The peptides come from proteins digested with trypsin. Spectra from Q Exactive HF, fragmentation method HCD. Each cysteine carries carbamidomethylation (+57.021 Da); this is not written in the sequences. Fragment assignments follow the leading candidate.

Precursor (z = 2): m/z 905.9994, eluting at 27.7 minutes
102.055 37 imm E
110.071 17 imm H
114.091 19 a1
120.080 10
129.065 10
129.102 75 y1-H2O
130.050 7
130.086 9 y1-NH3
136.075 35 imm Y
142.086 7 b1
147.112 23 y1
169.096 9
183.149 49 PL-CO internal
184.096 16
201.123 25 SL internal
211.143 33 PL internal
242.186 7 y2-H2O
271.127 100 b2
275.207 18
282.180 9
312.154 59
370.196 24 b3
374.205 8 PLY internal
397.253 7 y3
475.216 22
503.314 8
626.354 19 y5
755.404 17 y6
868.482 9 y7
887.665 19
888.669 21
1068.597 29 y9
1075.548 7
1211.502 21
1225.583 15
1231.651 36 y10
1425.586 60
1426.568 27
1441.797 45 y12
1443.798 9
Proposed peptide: [Formyl]-IEVPLYSLLEQTHLK
How sure: highly likely, 85%
Competing matches: other (less likely, 15%)
Modified residues: formylation on the N-terminus | Molecular formula: C84H135N19O25 | Calculated mass: 1809.9877 Da | Precursor mass error: -1.9 ppm | Share of listed intensity explained: 65% | Bonds covered: 10 of 14 | Residues the ladder does not order: P4-L5, S7-L8, Q11-T12, H13-L14